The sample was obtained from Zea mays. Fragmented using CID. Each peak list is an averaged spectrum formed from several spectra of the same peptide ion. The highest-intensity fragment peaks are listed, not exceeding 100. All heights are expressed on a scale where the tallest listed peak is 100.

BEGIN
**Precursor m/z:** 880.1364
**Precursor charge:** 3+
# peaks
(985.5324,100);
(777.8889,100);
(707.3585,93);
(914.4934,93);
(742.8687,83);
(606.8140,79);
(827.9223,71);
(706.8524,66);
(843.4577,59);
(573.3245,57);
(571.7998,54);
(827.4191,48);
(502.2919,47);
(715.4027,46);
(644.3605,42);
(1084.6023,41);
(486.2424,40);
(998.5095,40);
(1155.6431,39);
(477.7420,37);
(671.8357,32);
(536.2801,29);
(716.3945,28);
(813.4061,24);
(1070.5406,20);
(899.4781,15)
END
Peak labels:
| m/z | ion |
|---|---|
| 502.2919 | y4 |
| 573.3245 | y5 |
| 644.3605 | y6 |
| 715.4027 | y7 |
| 843.4577 | y8 |
| 914.4934 | y9 |
| 985.5324 | y10 |
| 1084.6023 | y11 |
| 1155.6431 | y12 |
| 813.4061 | b8 |
| 486.2424 | b10++ |
| 1070.5406 | b11 |
| 606.8140 | b13++ |
| 706.8524 | b15++ |
| 777.8889 | b17++ |
| 827.4191 | b18++ |
| 707.3585 | b15++ isotope |
| 716.3945 | y7 isotope |
| 827.9223 | b18++ isotope |
Peptide: HAYSVALASAVAAEAAAVAAQAAAEVVR
ID confidence: secure, 99%
Molecular formula: C115H188N34O37 | Intensity explained: 79% | Bond coverage: 14 of 27 | Order taken from the database: H1-A8, S9-A10, E14-A15, E25-R28